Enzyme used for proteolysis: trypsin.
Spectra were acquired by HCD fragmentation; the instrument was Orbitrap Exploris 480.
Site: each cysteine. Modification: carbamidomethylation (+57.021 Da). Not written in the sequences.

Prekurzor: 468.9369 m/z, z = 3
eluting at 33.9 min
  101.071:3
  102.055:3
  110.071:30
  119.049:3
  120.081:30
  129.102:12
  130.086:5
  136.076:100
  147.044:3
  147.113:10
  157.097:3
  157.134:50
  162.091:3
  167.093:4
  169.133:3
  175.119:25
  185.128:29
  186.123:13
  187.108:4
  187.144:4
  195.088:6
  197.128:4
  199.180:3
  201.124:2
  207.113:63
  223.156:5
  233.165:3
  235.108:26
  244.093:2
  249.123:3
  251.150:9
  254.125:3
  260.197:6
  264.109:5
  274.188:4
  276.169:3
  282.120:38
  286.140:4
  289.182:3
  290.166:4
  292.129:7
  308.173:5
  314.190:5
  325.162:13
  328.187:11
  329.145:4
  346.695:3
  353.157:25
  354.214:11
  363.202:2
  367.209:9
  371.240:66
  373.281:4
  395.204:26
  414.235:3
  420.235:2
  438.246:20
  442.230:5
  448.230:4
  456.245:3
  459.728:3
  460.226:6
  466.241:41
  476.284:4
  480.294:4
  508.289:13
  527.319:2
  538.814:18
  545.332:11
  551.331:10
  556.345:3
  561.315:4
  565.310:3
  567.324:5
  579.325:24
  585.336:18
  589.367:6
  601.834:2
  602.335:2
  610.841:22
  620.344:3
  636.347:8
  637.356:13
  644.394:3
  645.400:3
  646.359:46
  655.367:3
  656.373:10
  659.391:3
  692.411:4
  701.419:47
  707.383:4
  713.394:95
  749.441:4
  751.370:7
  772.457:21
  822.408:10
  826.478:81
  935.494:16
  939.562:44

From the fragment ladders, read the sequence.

Precursor record: m/z 468.9369 | charge 3+ | neutral mass 1403.789 Da.

y ladder, starting at 19.018 for water plus a proton, read from the C-terminus:
y1 175.119: +156.101 = R
y2 274.188: +99.069 = V
y3 371.240: +97.052 = P
y5 585.336: +214.096 = a gap (could be D + V, in either order)
y6 656.373: +71.037 = A
y7 713.394: +57.021 = G
y8 826.478: +113.084 = L/I
y9 939.562: +113.084 = L/I
Between the last y ion and the whole peptide (MH+): 465.23 = an unassigned stretch

b ladder as read from the N-terminus, with a proton (1.007) as the base:
b2 185.128: +184.121 = a gap (could be A + L/I, in either order)
b ion 466.241: +281.113 = an unassigned stretch
b ion 579.325: +113.084 = L/I
b ion 692.411: +113.086 = L/I
b ion 935.494: +243.083 = a gap (could be D + Q, or E + N, or G + W, in either order)

Joining the ladders at b 935.494 and y 585.336: 115.03 = D
Joining the ladders at b 935.494 and y 371.240: 99.07 = V

Partial sequence: [gap 184.121][gap 281.113]LLGADVPVR. L stands for leucine or isoleucine, which have the same mass.

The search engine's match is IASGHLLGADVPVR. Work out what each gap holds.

IA weighs 184.121, for the gap of 184.121.
SGH weighs 281.112, for the gap of 281.113.
Peptide mass: 1403.788 Da (calculated).

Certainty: 99%
Explained peaks: 110.07 is immonium H | 157.13 is a2 | 167.09 is internal GH-CO | 169.13 is internal VP-CO | 175.12 is y1 | 185.13 is b2 | 186.12 is y3++ | 195.09 is internal GH | 197.13 is internal VP | 223.16 is internal HL-CO | 244.09 is internal GAD | 251.15 is internal HL | 264.11 is internal SGH-H2O | 274.19 is y2 | 282.12 is internal SGH | 286.14 is internal ADV | 290.17 is b6++ | 308.17 is internal GHL | 353.16 is internal ASGH | 354.21 is y3-NH3 | 371.24 is y3 | 395.20 is internal SGHL | 438.25 is a5 | 448.23 is b5-H2O | 466.24 is b5 | 538.81 is y10++ | 551.33 is a6 | 561.32 is b6-H2O | 567.32 is y11++ | 579.33 is b6 | 585.34 is y5 | 601.83 is y12-H2O++ | 602.34 is y12-H2O++ isotope | 610.84 is y12++ | 637.36 is y13-H2O++ | 646.36 is y13++ | 656.37 is y6 | 692.41 is b7 | 713.39 is y7 | 826.48 is y8 | 935.49 is b10 | 939.56 is y9
Looks chimeric with: YAGVGDIIK (2+, m/z 468.26): 147.11 is y1 | 235.11 is b2 | 260.20 is y2 | 292.13 is b3 | 373.28 is y3 | 545.33 is y5 | 644.39 is y6 | 701.42 is y7 | 772.46 is y8